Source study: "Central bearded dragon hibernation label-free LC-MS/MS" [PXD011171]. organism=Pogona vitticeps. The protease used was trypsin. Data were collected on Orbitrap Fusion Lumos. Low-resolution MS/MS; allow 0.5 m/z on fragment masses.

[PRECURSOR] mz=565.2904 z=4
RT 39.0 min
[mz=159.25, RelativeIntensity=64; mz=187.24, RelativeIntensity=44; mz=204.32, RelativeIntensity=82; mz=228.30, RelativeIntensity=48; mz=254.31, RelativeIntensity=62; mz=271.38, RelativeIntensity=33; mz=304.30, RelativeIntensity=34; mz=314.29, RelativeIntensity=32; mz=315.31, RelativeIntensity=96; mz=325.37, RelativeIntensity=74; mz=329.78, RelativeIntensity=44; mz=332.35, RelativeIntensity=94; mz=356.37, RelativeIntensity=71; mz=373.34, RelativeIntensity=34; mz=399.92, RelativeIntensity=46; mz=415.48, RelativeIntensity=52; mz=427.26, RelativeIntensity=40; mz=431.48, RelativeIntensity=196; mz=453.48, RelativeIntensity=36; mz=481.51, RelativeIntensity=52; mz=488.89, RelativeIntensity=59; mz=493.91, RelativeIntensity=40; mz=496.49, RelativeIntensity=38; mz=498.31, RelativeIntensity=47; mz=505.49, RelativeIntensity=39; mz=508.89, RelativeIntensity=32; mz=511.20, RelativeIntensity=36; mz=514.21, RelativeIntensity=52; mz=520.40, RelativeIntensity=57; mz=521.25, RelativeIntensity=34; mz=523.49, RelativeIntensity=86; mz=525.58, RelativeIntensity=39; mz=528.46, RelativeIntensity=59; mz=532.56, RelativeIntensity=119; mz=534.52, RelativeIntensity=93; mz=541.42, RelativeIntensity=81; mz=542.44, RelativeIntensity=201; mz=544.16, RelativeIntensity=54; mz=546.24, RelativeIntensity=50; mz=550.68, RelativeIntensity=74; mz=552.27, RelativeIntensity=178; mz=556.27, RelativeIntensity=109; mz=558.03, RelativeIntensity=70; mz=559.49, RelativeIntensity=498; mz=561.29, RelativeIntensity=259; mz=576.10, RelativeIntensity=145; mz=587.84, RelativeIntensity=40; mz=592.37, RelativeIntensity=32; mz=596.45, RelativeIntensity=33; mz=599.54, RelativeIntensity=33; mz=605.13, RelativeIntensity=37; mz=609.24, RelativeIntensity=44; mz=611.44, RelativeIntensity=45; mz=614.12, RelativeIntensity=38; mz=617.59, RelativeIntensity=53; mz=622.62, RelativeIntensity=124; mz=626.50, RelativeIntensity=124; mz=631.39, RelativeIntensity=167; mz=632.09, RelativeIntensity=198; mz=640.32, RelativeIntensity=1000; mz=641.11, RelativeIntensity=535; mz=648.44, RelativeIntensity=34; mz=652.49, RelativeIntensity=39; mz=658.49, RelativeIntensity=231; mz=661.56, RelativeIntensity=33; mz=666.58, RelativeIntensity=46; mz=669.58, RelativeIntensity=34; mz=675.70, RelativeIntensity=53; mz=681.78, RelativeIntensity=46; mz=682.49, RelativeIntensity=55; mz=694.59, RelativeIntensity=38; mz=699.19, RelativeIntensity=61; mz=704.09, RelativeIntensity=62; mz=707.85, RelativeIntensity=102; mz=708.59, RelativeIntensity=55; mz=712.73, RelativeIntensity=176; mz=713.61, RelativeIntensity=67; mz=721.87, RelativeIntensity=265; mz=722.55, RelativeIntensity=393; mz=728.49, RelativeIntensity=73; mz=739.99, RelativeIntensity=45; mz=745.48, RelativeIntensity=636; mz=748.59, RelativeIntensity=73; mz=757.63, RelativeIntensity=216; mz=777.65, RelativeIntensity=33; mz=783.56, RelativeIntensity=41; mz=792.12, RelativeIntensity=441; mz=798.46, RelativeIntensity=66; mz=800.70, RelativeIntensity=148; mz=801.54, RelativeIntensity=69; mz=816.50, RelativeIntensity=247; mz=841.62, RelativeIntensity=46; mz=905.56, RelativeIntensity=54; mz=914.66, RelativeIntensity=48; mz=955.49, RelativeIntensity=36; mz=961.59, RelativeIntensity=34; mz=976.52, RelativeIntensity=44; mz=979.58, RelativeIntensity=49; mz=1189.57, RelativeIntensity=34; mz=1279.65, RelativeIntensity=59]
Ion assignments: y2 204.32, y3 332.35, y4 431.48, y5 559.49, y6 658.49, y7 745.48, y8 816.50, y9 979.58, b2 254.31, b3 325.37, b8 905.56, b9 976.52, b10++ 532.56, b11++ 576.10, b12 1279.65, b12++ 640.32, b13++ 721.87, b14++ 757.63, b15+++ 534.52, b17++ 914.66, y2-NH3 187.24, y3-H2O 314.29, y5-H2O 541.42, y5-NH3 542.44, y7-NH3 728.49, y9-H2O 961.59, b10-H2O++ 523.49, b12-H2O++ 631.39, b15-H2O++ 792.12, y3-NH3 or b6-H2O++ 315.31
ID: RPAPKPEEASSEYASVQVQGK 99%
Chemical formula: C97H156N28O34
Theoretical neutral mass: 2257.1339 Da
Error: -0.6 ppm
Share of listed intensity explained: 52%
Backbone bonds with an ion: 14 of 20
Taxon: Pogona vitticeps